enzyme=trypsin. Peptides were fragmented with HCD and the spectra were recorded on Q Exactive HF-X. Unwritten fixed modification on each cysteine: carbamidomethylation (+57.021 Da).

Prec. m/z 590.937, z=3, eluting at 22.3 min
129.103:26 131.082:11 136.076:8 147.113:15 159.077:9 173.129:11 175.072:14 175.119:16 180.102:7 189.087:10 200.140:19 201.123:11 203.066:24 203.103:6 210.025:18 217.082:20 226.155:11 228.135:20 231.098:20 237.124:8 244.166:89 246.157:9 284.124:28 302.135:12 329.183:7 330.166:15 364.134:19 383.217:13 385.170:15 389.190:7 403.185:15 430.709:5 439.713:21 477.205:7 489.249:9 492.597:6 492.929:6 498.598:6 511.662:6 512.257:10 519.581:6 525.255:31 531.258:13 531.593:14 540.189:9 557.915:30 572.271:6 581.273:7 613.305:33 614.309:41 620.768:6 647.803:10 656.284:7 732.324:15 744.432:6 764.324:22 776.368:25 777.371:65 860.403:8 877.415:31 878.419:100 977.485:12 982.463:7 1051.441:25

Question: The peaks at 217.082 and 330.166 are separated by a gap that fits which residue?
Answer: The peaks are 113.084 apart, matching leucine or isoleucine (L/I) with residue mass 113.084.

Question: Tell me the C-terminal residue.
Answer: Lysine, symbol K.

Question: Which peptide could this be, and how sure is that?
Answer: {"SELM[Oxidation]PHREEDATDPK": "99%"}

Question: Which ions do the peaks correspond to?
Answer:
y2: 244.166
y1-H2O: 129.103
b13(2+): 764.324
b2: 217.082
y1: 147.113
b3: 330.166
y2-H2O: 226.155
a2: 189.087
y11(2+): 647.803
b11(2+): 656.284
b4: 477.205
y3(2+): 180.102
b10(2+): 620.768
Probably mixed in: DSVTYTEHAR (2+, m/z 589.78): y1 175.119, b2 203.066, y2 246.157, b3 302.135, y3 383.217, b4 403.185, y4 512.257, y5 613.305, y6 776.368, y7 877.415